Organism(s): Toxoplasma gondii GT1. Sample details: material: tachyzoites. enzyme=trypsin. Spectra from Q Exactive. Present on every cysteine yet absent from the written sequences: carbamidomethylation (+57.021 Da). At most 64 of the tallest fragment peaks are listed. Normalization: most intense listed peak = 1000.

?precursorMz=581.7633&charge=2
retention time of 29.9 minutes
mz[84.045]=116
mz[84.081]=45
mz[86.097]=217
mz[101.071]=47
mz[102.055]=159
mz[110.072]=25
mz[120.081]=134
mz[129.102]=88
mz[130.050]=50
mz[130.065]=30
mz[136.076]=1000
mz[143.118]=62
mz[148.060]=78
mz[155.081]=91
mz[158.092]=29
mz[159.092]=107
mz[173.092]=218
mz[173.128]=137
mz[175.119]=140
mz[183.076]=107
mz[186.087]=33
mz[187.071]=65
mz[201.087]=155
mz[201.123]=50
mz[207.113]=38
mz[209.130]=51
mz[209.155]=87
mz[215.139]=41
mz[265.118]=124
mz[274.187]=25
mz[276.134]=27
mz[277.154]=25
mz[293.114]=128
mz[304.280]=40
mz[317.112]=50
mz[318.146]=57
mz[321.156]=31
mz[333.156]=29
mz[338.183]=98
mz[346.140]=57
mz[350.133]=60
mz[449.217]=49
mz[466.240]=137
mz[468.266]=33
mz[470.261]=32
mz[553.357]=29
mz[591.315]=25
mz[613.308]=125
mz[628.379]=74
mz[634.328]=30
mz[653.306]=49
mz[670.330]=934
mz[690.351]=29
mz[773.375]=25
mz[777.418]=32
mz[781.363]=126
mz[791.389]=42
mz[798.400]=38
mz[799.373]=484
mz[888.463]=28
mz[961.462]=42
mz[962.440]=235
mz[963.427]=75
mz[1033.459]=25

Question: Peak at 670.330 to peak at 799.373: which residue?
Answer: Observed difference: 129.043. Matching residue: glutamate (E). Residue mass: 129.043.

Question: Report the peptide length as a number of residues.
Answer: Number of residues: 9.

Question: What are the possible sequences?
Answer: EAYEGFQYR
Probability: 99%
Lower-ranked matches: none in contention

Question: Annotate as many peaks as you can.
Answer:
y1 175.119
y2 338.183
y3 466.240
y4 613.308
y5 670.330
y6 799.373
y7 962.440
b2 201.087
y1-NH3 158.092
y2-NH3 321.156
y3-NH3 449.217
y5-NH3 653.306
y6-H2O 781.363
b2-H2O 183.076
b3-H2O 346.140
a1 102.055
a2 173.092
EG internal 187.071
YE-CO internal 265.118
FQ internal 276.134
YE internal 293.114
GFQ internal 333.156
YEG internal 350.133
Imm-E-H2O 84.045
Imm-Q 101.071
Imm-F 120.081
Imm-Y 136.076

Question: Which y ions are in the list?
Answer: y1, y2, y3, y4, y5, y6 and y7.

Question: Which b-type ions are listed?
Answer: b2.